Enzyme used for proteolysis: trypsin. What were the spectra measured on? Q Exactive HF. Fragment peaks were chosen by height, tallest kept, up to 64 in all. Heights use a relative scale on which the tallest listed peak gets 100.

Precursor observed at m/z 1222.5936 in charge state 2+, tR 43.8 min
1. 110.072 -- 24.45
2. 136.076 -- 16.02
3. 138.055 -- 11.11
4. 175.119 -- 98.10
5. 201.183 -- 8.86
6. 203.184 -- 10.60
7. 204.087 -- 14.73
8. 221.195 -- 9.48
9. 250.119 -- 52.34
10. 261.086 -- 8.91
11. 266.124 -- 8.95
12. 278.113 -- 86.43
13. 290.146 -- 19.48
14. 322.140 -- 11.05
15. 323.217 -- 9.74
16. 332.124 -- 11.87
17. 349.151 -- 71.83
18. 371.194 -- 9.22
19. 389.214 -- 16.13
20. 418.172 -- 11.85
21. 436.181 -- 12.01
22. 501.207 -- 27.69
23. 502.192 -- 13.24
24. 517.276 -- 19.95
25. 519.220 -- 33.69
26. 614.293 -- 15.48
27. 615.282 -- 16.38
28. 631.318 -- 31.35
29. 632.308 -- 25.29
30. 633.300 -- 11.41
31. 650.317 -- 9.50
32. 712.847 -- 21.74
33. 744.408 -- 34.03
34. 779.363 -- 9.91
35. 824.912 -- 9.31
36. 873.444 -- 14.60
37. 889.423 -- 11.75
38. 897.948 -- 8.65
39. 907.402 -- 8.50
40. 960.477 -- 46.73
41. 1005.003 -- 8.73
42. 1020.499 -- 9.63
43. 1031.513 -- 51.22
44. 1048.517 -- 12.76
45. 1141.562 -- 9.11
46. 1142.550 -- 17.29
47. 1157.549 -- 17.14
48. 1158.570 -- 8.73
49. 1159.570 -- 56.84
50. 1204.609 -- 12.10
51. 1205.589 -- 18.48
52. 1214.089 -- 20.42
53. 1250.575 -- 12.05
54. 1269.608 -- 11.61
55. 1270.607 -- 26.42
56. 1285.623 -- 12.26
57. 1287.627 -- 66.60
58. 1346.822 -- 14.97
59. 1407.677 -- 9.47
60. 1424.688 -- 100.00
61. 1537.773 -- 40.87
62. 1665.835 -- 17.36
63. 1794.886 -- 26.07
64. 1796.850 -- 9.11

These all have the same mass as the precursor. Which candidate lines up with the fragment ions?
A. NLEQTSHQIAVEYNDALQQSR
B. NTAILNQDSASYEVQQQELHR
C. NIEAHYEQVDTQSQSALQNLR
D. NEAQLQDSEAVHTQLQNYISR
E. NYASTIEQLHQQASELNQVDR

E.

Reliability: 99%
Peaks accounted for:
1424.688,y12
175.119,y1
278.113,b2
349.151,b3
1287.627,y11
1159.570,y10
250.119,a2
1031.513,y9
960.477,y8
1537.773,y13
744.408,y6
519.220,b5-H2O
631.318,y5
1270.607,y11-NH3
1794.886,y15
632.308,b6-H2O
110.072,imm(H)
712.847,y12 2+
1214.089,p-NH3 2+
517.276,y4
290.146,y2
1665.835,y14
1142.550,y10-NH3
1157.549,b10
389.214,y3
136.076,imm(Y)
614.293,y5-NH3
873.444,y7
1048.517,y18 2+
1285.623,b11
436.181,b4
332.124,b3-NH3
418.172,b4-H2O
889.423,y15-NH3 2+
1269.608,y11-H2O
322.140,internal-YAS
779.363,b7
1020.499,b9
650.317,b6
1407.677,y12-NH3
824.912,y14-NH3 2+
371.194,internal-IEQ
1141.562,y10-H2O
1796.850,b16-NH3
266.124,internal-HQ
261.086,b2-NH3
1005.003,y17 2+
897.948,y15 2+